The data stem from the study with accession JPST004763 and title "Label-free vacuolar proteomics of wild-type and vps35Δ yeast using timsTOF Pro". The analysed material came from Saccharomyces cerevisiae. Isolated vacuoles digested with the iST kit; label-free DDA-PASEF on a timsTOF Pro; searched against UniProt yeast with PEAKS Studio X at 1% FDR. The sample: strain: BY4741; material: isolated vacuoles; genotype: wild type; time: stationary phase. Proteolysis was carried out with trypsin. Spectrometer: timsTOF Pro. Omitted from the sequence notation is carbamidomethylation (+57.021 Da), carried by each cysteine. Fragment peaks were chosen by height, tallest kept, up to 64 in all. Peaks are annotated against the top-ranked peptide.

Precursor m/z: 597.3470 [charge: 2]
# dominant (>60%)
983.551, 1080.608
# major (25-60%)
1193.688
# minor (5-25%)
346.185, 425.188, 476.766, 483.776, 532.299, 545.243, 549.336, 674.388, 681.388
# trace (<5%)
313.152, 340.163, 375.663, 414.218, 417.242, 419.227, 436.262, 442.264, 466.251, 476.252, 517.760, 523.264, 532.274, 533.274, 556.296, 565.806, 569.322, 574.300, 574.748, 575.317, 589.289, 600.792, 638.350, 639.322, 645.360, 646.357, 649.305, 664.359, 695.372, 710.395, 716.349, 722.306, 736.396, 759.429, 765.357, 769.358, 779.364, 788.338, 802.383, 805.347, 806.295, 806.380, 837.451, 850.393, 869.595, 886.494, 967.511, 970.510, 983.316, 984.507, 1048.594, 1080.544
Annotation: 417.242: y4; 532.274: y5 +D; 645.360: y6 +L; 886.494: y8 +QL; 983.551: y9 +P; 1080.608: y10 +P; 436.262: b4; 549.336: b5 +L; 532.299: y10-17(2+); 419.227: b4-17; 759.429: b7-18; 1193.688: precursor; 638.350: internal PQLLDA
Proposed sequence: LPPQLLDAAQK
Posterior probability: 0.99
Competing matches: none in contention
PTMs: none; Precursor error: -1.8 ppm; Bond coverage: 7 of 10; From protein: Vacuolar protein sorting-associated protein 33 (VPS33, P20795); Protein positions: 95-105; Observed mass: 1192.679 Da; Order taken from the database: A8-K11